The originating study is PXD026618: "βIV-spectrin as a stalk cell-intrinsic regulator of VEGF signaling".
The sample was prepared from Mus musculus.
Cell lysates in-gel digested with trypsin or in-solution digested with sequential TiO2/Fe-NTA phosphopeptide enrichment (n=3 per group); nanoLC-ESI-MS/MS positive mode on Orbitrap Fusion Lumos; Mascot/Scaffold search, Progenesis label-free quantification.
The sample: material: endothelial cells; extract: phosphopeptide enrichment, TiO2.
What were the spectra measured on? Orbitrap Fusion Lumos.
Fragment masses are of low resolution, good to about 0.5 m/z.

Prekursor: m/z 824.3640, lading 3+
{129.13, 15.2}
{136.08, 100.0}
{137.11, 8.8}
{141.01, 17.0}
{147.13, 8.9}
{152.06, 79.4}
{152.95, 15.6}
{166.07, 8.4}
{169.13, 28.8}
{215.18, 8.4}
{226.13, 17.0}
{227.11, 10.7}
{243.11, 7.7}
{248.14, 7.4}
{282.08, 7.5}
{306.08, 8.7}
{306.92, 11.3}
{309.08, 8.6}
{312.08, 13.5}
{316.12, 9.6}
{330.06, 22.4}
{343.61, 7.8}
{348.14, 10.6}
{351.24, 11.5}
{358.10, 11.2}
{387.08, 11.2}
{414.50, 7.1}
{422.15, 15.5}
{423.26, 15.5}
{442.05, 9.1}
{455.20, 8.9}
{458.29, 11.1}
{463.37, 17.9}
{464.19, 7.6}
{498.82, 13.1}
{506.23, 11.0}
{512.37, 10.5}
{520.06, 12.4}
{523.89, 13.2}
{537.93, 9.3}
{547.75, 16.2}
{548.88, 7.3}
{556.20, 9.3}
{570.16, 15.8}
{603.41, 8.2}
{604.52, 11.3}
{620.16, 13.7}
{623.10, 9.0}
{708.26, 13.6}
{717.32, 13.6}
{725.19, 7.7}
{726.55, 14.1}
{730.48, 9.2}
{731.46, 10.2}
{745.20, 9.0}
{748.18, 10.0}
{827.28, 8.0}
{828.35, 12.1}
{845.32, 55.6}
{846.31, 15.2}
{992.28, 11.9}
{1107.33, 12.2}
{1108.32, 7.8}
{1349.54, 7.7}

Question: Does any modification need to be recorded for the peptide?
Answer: Yes. Modification list: phosphorylation on T5 and phosphorylation on T8.

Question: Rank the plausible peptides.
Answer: APLGT[+79.9663]PKT[+79.9663]PVLEDFPQNDDEK [99%]

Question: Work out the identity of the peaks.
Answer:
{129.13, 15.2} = y1-H2O
{136.08, 100.0} = unassigned
{137.11, 8.8} = unassigned
{141.01, 17.0} = a2
{147.13, 8.9} = y1
{152.06, 79.4} = unassigned
{152.95, 15.6} = unassigned
{166.07, 8.4} = unassigned
{169.13, 28.8} = b2
{215.18, 8.4} = unassigned
{226.13, 17.0} = unassigned
{227.11, 10.7} = unassigned
{243.11, 7.7} = unassigned
{248.14, 7.4} = unassigned
{282.08, 7.5} = b3
{306.08, 8.7} = unassigned
{306.92, 11.3} = unassigned
{309.08, 8.6} = unassigned
{312.08, 13.5} = unassigned
{316.12, 9.6} = unassigned
{330.06, 22.4} = unassigned
{343.61, 7.8} = unassigned
{348.14, 10.6} = unassigned
{351.24, 11.5} = unassigned
{358.10, 11.2} = unassigned
{387.08, 11.2} = unassigned
{414.50, 7.1} = b8-H3PO4++
{422.15, 15.5} = b5-H3PO4
{423.26, 15.5} = y7++
{442.05, 9.1} = unassigned
{455.20, 8.9} = unassigned
{458.29, 11.1} = unassigned
{463.37, 17.9} = b9-H3PO4++
{464.19, 7.6} = unassigned
{498.82, 13.1} = unassigned
{506.23, 11.0} = y4
{512.37, 10.5} = b9++
{520.06, 12.4} = b5
{523.89, 13.2} = unassigned
{537.93, 9.3} = unassigned
{547.75, 16.2} = unassigned
{548.88, 7.3} = unassigned
{556.20, 9.3} = unassigned
{570.16, 15.8} = unassigned
{603.41, 8.2} = unassigned
{604.52, 11.3} = unassigned
{620.16, 13.7} = y5
{623.10, 9.0} = unassigned
{708.26, 13.6} = unassigned
{717.32, 13.6} = a7
{725.19, 7.7} = unassigned
{726.55, 14.1} = unassigned
{730.48, 9.2} = unassigned
{731.46, 10.2} = unassigned
{745.20, 9.0} = b7
{748.18, 10.0} = y6
{827.28, 8.0} = y7-H2O
{828.35, 12.1} = b8-H3PO4 or y7-NH3
{845.32, 55.6} = y7
{846.31, 15.2} = y7 isotope
{992.28, 11.9} = y8
{1107.33, 12.2} = y9
{1108.32, 7.8} = y9 isotope
{1349.54, 7.7} = y11

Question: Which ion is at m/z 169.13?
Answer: The ion at m/z 169.13 is b2, corresponding to the first 2 residues (AP), charge 1+.

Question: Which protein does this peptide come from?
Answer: Condensin complex subunit 2 (Ncaph, Q8C156), residues 39 to 59.

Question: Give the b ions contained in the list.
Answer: b2, b3, b5, b7 and b9.

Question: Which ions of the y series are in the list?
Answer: y1, y4, y5, y6, y7, y8, y9 and y11.